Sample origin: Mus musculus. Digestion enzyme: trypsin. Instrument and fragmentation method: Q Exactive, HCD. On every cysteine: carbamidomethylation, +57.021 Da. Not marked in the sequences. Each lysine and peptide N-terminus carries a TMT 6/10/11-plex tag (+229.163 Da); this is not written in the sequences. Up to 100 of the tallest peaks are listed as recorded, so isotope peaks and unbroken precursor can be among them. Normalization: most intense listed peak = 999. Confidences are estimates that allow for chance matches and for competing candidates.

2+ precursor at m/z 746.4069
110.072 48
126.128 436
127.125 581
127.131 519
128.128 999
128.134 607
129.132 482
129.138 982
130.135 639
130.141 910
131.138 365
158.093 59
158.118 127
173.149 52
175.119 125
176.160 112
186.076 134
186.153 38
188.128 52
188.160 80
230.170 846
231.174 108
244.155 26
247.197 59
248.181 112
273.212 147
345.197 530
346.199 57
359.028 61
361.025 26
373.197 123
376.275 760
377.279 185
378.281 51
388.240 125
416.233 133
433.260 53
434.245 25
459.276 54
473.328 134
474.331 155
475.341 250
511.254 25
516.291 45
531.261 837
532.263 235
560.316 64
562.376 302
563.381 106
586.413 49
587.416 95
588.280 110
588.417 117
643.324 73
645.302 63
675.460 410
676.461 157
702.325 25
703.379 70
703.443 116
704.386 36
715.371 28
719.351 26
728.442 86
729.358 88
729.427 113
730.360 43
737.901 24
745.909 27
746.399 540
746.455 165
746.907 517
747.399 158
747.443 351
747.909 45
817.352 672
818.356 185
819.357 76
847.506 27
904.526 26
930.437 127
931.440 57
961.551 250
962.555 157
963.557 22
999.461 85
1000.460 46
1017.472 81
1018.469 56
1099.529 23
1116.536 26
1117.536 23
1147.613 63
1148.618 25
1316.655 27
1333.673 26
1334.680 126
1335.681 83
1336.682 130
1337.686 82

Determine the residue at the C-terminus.
Lysine (K).

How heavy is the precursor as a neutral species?
First m/z − 1.00728, then × 2: 1490.799 Da.

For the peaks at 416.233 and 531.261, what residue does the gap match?
gap=115.028; residue=aspartate (D); residue mass=115.027

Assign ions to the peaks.
- 376.28: y1
- 475.34: y2
- 562.38: y3
- 675.46: y4
- 847.51: y6
- 904.53: y7
- 961.55: y8
- 1147.61: y10
- 345.20: b1
- 416.23: b2
- 531.26: b3
- 588.28: b4
- 645.30: b5
- 702.33: b6
- 817.35: b7
- 930.44: b8
- 1017.47: b9
- 1116.54: b10
- 999.46: b9-H2O
- 388.24: a2
- 230.17: intact tag
- 126.13: reporter
- 127.13: reporter
- 127.13: reporter
- 128.13: reporter
- 128.13: reporter
- 129.13: reporter
- 129.14: reporter
- 130.14: reporter
- 130.14: reporter
- 131.14: reporter
- 231.17: intact tag+i
- 346.20: b1+i
- 377.28: y1+i
- 378.28: y1+2i
- 532.26: b3+i
- 563.38: y3+i
- 676.46: y4+i
- 818.36: b7+i
- 819.36: b7+2i
- 931.44: b8+i
- 962.56: y8+i
- 963.56: y8+2i
- 1000.46: b9-H2O+i
- 1018.47: b9+i
- 1117.54: b10+i
- 1148.62: y10+i

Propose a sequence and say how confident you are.
DADGGGDISVK 0.99

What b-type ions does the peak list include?
b1, b2, b3, b4, b5, b6, b7, b8, b9 and b10.

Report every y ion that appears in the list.
y1, y2, y3, y4, y6, y7, y8 and y10.